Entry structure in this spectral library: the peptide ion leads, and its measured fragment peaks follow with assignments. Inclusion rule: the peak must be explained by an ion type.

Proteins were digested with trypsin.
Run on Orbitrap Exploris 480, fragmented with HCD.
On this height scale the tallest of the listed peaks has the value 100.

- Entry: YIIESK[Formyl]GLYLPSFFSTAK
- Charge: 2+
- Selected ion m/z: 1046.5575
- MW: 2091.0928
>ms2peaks
(120.08, 9) "immonium F";
(129.10, 10) "y1-18";
(136.08, 12) "immonium Y";
(147.11, 10) "y1";
(249.16, 45) "a2";
(277.16, 53) "b2";
(334.18, 5) "internal GLY";
(390.24, 10) "b3";
(406.23, 9) "y4";
(519.28, 10) "b4";
(553.30, 12) "y5";
(700.37, 5) "y6";
(735.38, 7) "y13-17^2+";
(801.42, 6) "b7-18";
(819.43, 10) "b7";
(884.45, 100) "y8";
(932.51, 5) "b8";
(997.54, 41) "y9";
(1095.58, 7) "b9";
(1160.60, 46) "y10";
(1273.68, 14) "y11";
(1330.71, 40) "y12";
(1486.80, 12) "y13";
(1702.87, 12) "y15";
(1815.96, 5) "y16"
//
Conf.: 0.90

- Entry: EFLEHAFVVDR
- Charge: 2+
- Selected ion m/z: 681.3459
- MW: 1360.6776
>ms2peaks
(110.07, 39) "immonium H";
(120.08, 77) "immonium F";
(175.12, 100) "y1";
(243.13, 38) "internal LE";
(249.12, 53) "a2";
(277.12, 56) "b2";
(422.23, 38) "y7^2+";
(488.28, 25) "y4";
(543.29, 37) "y9^2+";
(635.35, 52) "y5";
(672.34, 69) "p-18^2+";
(672.84, 70) "p-18^2+ 13C";
(706.39, 70) "y6";
(843.45, 95) "y7";
(972.48, 34) "y8";
(1085.57, 30) "y9"
//
Conf.: 0.99

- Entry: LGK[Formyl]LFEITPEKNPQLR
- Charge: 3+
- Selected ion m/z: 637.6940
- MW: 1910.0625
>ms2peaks
(120.08, 10) "immonium F";
(143.12, 10) "a2";
(171.11, 18) "b2";
(175.12, 8) "y1";
(197.13, 4) "internal IT-18";
(214.12, 24) "internal GK[Formyl]";
(215.14, 18) "internal IT";
(226.12, 5) "internal PQ";
(227.10, 5) "internal PE";
(233.16, 6) "internal LF-28";
(242.15, 3) "internal QL";
(242.19, 10) "internal K[Formyl]L-28";
(243.13, 15) "internal EI";
(249.12, 5) "internal FE-28";
(261.16, 16) "internal LF";
(270.18, 7) "internal K[Formyl]L";
(277.12, 21) "internal FE";
(299.21, 7) "a3";
(327.20, 63) "b3";
(355.20, 3) "internal PEK";
(390.20, 21) "internal LFE";
(412.29, 5) "a4";
(416.26, 4) "y3";
(440.29, 5) "b4";
(469.24, 6) "internal PEKN";
(491.28, 38) "y8^2+";
(503.29, 7) "internal LFEI";
(513.31, 27) "y4";
(541.80, 26) "y9^2+";
(546.29, 4) "internal K[Formyl]LFE";
(598.35, 4) "y10^2+";
(627.36, 23) "y5";
(653.86, 8) "y11-18^2+";
(662.86, 16) "y11^2+";
(716.40, 7) "b6";
(727.89, 4) "y12-17^2+";
(736.40, 27) "y12^2+";
(736.90, 36) "y12^2+ 13C";
(755.45, 13) "y6";
(792.94, 15) "y13^2+";
(870.98, 10) "y14^2+";
(884.49, 5) "y7";
(899.50, 25) "y15^2+";
(981.54, 100) "y8";
(1082.59, 34) "y9";
(1195.68, 13) "y10";
(1324.72, 9) "y11"
//
Conf.: 0.90